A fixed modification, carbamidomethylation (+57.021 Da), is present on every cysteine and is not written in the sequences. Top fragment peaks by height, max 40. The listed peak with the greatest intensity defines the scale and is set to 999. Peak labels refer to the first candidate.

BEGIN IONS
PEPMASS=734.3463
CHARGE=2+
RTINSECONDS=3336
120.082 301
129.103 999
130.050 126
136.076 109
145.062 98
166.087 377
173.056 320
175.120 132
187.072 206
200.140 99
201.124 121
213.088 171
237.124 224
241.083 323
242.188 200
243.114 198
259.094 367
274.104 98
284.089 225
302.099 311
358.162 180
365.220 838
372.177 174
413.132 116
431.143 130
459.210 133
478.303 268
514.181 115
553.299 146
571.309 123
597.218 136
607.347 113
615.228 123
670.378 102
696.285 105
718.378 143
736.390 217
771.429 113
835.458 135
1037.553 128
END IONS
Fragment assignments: 166.087 y1 +F; 237.124 y2 +A; 365.220 y3 +K; 478.303 y4 +I; 607.347 y5 +E; 736.390 y6 +E; 835.458 y7 +V; 1037.553 y9 +TT; 173.056 b2 +DG; 302.099 b3 +E; 431.143 b4 +E; 718.378 y6-18; 284.089 b3-18; 413.132 b4-18; 514.181 b5-18; 615.228 b6-18; 145.062 a2; 274.104 a3; 187.072 internal GE; 200.140 internal KA; 201.124 internal TV; 241.083 internal EE-18; 242.188 internal IK; 259.094 internal EE; 358.162 internal VEE; 372.177 internal EEI; 459.210 internal TVEE; 120.082 imm. F
Leading candidate: DGEETTVEEIKAF
Chance of being right: 99%
Calculated monoisotopic mass: 1466.6777 Da
Protein: Medium-chain acyl-CoA ligase ACSF2, mitochondrial (ACSF2, Q96CM8)
Neutral mass: 1466.678 Da

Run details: This one is from Homo sapiens. Frag. method: HCD.